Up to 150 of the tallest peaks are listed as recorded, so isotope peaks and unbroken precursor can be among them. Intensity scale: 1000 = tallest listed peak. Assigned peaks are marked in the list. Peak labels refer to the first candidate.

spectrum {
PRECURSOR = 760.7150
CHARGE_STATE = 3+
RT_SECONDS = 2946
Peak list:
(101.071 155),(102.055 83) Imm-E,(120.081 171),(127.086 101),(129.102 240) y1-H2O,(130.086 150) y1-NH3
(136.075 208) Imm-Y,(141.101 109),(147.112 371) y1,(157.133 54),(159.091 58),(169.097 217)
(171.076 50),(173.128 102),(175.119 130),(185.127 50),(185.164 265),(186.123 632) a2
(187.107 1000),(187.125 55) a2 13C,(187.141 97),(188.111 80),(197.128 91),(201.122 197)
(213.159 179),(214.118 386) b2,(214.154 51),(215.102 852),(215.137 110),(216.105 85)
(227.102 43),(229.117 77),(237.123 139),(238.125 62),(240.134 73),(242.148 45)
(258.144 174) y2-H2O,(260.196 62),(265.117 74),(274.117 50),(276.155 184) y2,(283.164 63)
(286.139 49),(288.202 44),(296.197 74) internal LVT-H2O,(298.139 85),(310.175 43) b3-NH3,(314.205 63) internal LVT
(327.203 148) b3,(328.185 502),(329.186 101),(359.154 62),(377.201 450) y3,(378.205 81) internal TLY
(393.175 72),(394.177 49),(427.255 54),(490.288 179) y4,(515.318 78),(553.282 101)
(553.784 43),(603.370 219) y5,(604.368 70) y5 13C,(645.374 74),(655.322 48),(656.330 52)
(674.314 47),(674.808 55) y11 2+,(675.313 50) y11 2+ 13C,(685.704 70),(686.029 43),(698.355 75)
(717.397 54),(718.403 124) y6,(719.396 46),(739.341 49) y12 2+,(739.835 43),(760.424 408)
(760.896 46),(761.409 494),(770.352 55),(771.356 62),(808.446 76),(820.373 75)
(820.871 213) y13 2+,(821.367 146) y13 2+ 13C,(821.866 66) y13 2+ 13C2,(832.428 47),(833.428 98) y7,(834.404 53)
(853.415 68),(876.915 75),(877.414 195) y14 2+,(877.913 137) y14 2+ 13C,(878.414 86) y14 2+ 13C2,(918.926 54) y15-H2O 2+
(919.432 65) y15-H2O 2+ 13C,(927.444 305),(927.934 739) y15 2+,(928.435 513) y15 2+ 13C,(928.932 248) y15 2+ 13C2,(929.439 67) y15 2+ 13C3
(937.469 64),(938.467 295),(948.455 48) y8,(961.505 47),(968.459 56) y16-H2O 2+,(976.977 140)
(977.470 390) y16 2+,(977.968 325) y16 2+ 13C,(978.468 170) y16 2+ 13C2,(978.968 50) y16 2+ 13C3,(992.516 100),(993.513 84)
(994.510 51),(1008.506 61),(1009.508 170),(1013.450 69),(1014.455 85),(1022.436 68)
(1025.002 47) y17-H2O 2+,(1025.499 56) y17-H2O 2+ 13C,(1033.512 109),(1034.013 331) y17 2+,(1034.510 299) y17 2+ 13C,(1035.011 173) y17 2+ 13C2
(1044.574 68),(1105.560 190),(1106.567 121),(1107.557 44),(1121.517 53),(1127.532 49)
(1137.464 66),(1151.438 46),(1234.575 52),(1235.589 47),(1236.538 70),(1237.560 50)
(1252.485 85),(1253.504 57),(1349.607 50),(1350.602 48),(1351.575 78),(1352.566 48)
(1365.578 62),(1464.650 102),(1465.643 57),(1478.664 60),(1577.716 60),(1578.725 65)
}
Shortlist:
#1 NVLVTLYERDEDN(deam)N(deam)LLTEK [confident]
Modified residues: deamidation on N13 and deamidation on N14; Elemental formula: C98H158N24O38; Calculated mass: 2279.1169 Da; Precursor error: +2.8 ppm; Bond coverage: 15 of 18; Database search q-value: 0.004; From protein: SPARC (SPARC, P09486); Neutral mass: 2279.123 Da

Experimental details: Organism(s): Homo sapiens. Experimental condition: material: dental calculus; extract: EDTA demineralization, FASP tryptic digest. Digested with trypsin. Instrument | Q Exactive HF.